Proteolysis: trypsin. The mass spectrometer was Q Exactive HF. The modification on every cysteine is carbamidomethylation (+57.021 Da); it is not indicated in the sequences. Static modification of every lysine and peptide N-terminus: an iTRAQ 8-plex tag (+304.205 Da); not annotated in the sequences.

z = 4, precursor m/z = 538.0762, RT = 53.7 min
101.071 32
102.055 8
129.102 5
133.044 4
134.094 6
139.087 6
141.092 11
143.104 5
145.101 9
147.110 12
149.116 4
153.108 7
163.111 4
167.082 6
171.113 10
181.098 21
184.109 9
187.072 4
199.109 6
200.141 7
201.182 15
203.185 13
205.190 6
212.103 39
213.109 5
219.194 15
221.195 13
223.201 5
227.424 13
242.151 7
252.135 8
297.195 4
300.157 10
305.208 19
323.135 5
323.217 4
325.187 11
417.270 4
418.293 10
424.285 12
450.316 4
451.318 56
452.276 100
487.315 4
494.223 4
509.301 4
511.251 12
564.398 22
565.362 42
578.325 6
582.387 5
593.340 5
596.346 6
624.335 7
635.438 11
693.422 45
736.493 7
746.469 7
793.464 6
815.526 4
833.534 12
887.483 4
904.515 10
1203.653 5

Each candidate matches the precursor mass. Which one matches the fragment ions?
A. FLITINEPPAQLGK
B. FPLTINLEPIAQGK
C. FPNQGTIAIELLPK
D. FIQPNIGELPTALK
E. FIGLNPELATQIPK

D fits best. The b and y ions that match come to 3 for A, 2 for B, 2 for C, 11 for D and 3 for E.

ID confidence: 0.99
Identified fragments:
immonium Q 101.071
immonium E 102.055
int. IG 171.113
int. PT-H2O 181.098
int. PN-CO 184.109
int. GE 187.072
int. PT 199.109
int. PN 212.103
int. PN isotope 213.109
int. IQ 242.151
int. PNI 325.187
y5++ 417.270
a1 424.285
y1 451.318
b1 452.276
int. PNIGE 511.251
y2 564.398
b2 565.362
int. PNIGEL 624.335
y3 635.438
b3 693.422
y4 736.493
y5-H2O 815.526
y5 833.534
b5-NH3 887.483
b5 904.515
b8 1203.653